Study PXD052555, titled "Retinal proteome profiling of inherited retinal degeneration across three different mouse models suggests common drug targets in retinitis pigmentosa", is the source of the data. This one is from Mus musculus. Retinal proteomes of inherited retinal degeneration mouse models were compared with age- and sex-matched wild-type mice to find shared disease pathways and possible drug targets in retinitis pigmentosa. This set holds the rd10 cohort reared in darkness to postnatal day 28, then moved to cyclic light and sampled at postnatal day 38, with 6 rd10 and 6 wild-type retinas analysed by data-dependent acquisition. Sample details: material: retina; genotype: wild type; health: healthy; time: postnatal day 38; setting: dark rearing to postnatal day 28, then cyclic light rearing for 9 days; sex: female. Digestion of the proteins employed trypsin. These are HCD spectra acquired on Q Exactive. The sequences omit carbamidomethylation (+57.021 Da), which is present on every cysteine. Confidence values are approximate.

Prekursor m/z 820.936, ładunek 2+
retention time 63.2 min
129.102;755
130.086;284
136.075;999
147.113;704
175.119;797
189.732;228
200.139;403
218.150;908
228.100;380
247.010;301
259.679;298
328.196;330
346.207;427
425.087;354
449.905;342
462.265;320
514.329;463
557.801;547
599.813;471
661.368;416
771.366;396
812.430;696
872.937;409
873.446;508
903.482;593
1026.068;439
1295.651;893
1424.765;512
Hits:
1. LYRVELEQTYQAK | 90%
Molecular formula: C74H117N19O23
Matched intensity: 56%
Cleavages seen: 5 of 12
From protein: Lamin-B2 (Lmnb2, P21619)
Position in protein: 251-263
Neutral mass: 1639.857 Da
Peaks accounted for: 129.102 y1-18, 130.086 y1-17, 136.075 Y immonium, 147.113 y1, 200.139 y2-18, 218.150 y2, 328.196 y3-18, 346.207 y3, 557.801 b9-18^2, 661.368 b5, 812.430 precursor-17^2, 903.482 b7, 1295.651 b10